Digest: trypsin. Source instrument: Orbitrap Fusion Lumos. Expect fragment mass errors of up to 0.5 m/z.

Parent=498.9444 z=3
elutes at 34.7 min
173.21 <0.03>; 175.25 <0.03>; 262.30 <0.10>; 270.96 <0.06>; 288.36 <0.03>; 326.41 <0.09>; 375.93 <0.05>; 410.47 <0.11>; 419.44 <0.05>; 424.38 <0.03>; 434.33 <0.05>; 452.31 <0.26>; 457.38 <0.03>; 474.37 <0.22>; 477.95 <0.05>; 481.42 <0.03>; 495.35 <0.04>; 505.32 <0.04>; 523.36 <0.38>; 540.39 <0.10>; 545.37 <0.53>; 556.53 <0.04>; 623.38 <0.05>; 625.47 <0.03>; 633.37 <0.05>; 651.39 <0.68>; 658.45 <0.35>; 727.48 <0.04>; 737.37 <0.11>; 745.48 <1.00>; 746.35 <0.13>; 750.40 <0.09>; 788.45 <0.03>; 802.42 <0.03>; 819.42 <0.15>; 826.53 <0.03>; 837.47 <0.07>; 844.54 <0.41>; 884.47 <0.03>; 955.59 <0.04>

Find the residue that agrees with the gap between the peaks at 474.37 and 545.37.
The difference is 71.00, which corresponds to alanine (A), residue mass 71.04.

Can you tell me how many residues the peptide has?
The peptide is 14 residues long.

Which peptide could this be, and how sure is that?
HGVSAAQVSLAWLR 0.99

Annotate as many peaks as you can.
175.25 = y1, 262.30 = b6(2+), 288.36 = y2, 326.41 = b7(2+), 375.93 = b8(2+), 410.47 = b9-H2O(2+), 419.44 = b9(2+), 434.33 = b5-H2O, 452.31 = b5, 457.38 = y3-NH3, 474.37 = y3, 477.95 = y8-H2O(2+), 495.35 = a6, 505.32 = b6-H2O, 523.36 = b6, 545.37 = y4, 633.37 = b7-H2O, 651.39 = b7, 658.45 = y5, 727.48 = y6-H2O, 745.48 = y6, 746.35 = y6 13C, 750.40 = b8, 819.42 = b9-H2O, 826.53 = y7-H2O, 837.47 = b9, 844.54 = y7, 955.59 = y8-NH3

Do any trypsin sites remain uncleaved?
No.

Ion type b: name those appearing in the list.
b5, b6, b7, b8 and b9.

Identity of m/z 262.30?
The ion observed at m/z 262.30 is b6(2+). It represents the first 6 residues (HGVSAA), charge 2+.